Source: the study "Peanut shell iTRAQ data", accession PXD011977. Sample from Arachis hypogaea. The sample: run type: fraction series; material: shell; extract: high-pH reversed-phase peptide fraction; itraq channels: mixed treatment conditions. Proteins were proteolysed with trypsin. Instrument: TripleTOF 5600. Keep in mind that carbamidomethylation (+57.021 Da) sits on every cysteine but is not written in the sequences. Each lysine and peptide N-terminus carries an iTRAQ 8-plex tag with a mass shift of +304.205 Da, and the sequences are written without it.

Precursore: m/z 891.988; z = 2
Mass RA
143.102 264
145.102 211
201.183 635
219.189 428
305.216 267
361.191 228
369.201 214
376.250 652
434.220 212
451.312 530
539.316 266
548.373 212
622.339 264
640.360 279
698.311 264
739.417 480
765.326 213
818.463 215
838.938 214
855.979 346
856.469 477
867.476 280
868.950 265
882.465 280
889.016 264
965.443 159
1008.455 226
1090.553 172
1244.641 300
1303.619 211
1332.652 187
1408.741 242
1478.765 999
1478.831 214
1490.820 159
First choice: AYTVQFGTCK
Match confidence: 99%
Chemical formula: C66[13C]14H127N19[15N]2O22S
Calculated monoisotopic mass: 1781.9596 Da
Intensity explained: 30%
Backbone bonds with an ion: 6 of 9
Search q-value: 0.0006
Neutral mass: 1781.961 Da
Peak assignments: 376.250 [b1] | 451.312 [y1] | 539.316 [b2] | 622.339 [b3-H2O] | 640.360 [b3] | 739.417 [b4] | 867.476 [b5] | 1244.641 [y8] | 1332.652 [b9]